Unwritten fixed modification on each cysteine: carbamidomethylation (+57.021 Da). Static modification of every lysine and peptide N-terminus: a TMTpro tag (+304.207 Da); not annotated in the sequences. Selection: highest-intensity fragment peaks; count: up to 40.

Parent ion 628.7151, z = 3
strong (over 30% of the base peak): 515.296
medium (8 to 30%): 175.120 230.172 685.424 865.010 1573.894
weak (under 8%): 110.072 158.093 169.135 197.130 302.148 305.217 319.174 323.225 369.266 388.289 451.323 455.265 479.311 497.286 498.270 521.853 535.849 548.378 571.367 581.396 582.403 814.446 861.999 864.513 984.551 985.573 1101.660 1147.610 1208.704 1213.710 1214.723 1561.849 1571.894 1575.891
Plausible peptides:
- KYGLALDPVSGR [0.99]
Explained intensity: 65%; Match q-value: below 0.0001; Protein match: Protein bassoon (Bsn, O88737)
What each peak is:
ion	m/z
y5	515.296
b7^2	685.424
y1	175.120
b5^2	571.367
y5-17	498.270
whole tag	305.217
b4^2	535.849
y3-17	302.148
y1-17	158.093
y11	1147.610
PV-28 internal	169.135
y10	984.551
PV internal	197.130
y5-18	497.286
b3^2	479.311
y8	814.446
b1^2	369.266
y9-18^2	455.265
y3	319.174

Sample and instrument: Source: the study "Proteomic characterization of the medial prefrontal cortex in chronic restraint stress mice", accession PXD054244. Material from Mus musculus was analysed. The enzyme used for digestion was trypsin. Spectra were acquired on Orbitrap Fusion Lumos.